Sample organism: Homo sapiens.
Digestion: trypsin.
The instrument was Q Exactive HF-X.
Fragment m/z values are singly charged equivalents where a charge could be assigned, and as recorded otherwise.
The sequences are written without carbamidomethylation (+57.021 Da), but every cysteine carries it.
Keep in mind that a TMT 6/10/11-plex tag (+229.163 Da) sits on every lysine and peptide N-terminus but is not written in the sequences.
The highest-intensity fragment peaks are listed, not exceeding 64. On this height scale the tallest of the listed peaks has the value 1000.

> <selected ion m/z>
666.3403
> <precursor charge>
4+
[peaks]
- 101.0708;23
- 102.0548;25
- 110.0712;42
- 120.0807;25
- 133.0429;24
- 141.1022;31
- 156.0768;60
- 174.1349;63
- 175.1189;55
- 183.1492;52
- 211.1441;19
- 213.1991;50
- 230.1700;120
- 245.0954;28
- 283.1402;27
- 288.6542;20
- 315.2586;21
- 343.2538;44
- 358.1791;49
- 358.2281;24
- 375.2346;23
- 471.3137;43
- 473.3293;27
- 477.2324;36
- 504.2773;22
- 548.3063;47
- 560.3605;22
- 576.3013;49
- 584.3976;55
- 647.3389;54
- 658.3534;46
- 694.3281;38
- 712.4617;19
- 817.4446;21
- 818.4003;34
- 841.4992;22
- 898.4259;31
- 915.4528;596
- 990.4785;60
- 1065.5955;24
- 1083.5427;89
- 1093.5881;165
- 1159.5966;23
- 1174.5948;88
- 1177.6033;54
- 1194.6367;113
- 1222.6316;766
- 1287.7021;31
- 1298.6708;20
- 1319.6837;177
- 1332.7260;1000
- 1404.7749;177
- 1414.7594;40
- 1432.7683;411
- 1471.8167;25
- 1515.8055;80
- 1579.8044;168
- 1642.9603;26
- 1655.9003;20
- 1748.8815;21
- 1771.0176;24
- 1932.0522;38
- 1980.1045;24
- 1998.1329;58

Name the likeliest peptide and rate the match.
{"CSVCKEPIM[Oxidation]PAPGQEETVR": "99%"}

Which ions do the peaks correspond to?
175.1189 y1; 375.2346 y3; 504.2773 y4; 818.4003 y7; 915.4528 y8; 1083.5427 y10; 477.2324 b2; 576.3013 b3; 1093.5881 b5; 1222.6316 b6; 1319.6837 b7; 1432.7683 b8; 1579.8044 b9; 898.4259 y8-17; 1414.7594 b8-18; 1515.8055 b9-64; 548.3063 a3; 1065.5955 a5; 1194.6367 a6; 1404.7749 a8; 183.1492 int. PI-28; 211.1441 int. PI; 245.0954 int. M[Oxidation]P; 283.1402 int. PGQ; 358.1791 int. PIM[Oxidation]; 647.3389 int. CKE; 101.0708 imm. Q; 102.0548 imm. E; 133.0429 imm. C(cam); 230.1700 tag ion

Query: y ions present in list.
y1, y3, y4, y7, y8 and y10.

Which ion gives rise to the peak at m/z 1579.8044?
The ion at m/z 1579.8044 is b9, corresponding to the first 9 residues (CSVCKEPIM), charge 1+.

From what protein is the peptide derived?
Lipoma-preferred partner (LPP, Q93052), residues 536 to 554.